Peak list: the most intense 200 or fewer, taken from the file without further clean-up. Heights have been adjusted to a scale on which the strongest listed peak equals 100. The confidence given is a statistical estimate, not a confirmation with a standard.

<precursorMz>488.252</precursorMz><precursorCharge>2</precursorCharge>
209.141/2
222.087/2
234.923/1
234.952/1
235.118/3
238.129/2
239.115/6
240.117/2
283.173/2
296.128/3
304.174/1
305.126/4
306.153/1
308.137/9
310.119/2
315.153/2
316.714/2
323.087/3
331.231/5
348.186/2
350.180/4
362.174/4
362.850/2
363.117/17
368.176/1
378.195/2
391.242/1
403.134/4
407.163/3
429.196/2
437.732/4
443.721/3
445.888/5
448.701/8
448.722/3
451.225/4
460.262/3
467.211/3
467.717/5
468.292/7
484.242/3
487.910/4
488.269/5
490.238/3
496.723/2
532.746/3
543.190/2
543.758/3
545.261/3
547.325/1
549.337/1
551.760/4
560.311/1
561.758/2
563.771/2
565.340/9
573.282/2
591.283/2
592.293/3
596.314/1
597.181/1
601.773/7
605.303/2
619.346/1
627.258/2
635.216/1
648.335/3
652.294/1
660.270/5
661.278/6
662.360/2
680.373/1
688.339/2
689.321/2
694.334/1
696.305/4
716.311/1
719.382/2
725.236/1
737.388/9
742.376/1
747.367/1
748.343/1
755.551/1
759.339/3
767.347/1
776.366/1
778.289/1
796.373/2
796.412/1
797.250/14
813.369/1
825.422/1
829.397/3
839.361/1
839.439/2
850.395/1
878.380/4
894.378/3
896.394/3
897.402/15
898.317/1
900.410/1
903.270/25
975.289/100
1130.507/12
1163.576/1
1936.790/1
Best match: THGDPHALK [0.90]
Mods: none; Formula: C42H66N14O13; Monoisotopic mass: 974.4934 Da; Bonds covered: 8 of 8; From protein: Glutamyl endopeptidase (sspA, P0C1U8); Organism: Staphylococcus aureus; Precursor neutral mass: 974.489 Da
Peak labels:
239.115 → b2
283.173 → y5²⁺
331.231 → y3
437.732 → y8²⁺
468.292 → y4
565.340 → y5
627.258 → b6-H2O
662.360 → y6-H2O
680.373 → y6
716.311 → b7
719.382 → y7-H2O
737.388 → y7
829.397 → b8

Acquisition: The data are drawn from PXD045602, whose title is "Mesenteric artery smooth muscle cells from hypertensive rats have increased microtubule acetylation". Sample species: Rattus norvegicus. The study asks whether microtubule acetylation in mesenteric artery smooth muscle is altered in spontaneously hypertensive rats compared with normotensive rats. Mesenteric arteries were immunoprecipitated with anti-acetylated tubulin antibodies and analysed by mass spectrometry. Functional tests used the HDAC-6 inhibitor tubacin. Sample details: material: mesenteric artery; extract: anti-acetylated tubulin immunoprecipitation, trypsin and Glu-C digest. Cleaved with trypsin. Acquisition instrument: timsTOF Pro. The software merged each recognised isotope cluster into one peak at charge 1.